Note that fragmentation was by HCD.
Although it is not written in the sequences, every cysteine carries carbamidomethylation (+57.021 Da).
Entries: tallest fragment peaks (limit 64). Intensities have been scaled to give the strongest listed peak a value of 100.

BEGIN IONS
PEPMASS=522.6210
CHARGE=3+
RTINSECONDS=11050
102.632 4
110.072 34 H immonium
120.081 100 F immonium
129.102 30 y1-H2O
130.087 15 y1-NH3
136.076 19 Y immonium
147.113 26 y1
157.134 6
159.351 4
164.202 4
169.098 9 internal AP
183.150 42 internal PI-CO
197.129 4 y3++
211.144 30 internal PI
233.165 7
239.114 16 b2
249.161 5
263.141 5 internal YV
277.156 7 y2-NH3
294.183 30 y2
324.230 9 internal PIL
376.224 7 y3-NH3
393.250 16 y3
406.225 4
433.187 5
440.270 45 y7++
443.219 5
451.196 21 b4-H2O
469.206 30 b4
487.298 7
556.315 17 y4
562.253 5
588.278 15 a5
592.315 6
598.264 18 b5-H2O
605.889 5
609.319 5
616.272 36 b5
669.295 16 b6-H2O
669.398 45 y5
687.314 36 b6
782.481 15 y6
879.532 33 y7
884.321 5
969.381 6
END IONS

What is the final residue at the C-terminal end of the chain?
Lysine (K)

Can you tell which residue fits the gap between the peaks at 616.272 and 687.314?
Delta = 71.042; match: alanine (A) (residue mass 71.037).

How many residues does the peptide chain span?
Length: 13 residues.

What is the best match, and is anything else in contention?
HTETFAPILYVFK (99%)

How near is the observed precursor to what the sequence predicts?
The deviation from the calculated m/z of 522.6169 is +7.8 ppm.